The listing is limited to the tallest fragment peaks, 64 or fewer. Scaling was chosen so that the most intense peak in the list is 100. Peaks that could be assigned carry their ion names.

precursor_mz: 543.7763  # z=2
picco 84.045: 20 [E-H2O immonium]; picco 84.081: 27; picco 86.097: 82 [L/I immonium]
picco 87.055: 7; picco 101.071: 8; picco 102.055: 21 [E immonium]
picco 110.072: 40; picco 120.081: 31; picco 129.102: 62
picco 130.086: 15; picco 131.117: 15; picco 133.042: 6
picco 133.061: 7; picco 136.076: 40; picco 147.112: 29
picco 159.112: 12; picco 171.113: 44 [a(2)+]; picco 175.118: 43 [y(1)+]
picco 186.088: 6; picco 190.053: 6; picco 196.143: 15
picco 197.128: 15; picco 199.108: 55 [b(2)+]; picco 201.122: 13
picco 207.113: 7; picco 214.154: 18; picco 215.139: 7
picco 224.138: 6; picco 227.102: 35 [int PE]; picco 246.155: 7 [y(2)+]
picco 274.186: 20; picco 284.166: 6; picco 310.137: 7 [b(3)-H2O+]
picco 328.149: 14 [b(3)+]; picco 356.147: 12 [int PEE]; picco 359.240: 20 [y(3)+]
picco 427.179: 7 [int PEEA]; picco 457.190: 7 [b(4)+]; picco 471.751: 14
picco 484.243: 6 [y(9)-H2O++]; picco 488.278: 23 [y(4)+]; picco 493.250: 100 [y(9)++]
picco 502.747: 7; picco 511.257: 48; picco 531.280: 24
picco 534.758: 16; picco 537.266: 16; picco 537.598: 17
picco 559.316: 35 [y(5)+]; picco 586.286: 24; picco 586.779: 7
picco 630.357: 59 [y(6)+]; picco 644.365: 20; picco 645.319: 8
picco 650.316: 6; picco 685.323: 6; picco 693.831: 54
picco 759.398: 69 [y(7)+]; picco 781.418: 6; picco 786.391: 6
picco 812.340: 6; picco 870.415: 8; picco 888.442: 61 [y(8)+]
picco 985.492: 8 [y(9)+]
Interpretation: TPEEAAEIAR [0.99]
Formula: C45H75N13O18 | Calculated mass: 1085.5353 Da | Mass error: +2.5 ppm | Bonds covered: 9 of 9 | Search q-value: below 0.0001 | Protein: Succinate--CoA ligase [ADP-forming] subunit beta, mitochondrial (A0A7M7J8D2) | Location: 61-70 | Precursor neutral mass: 1085.538 Da | Residues whose order the peaks leave open: none

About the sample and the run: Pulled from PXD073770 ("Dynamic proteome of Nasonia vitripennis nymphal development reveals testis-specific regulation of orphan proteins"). Sample: Nasonia vitripennis. Protease for the digest: trypsin. The data come from Q Exactive HF.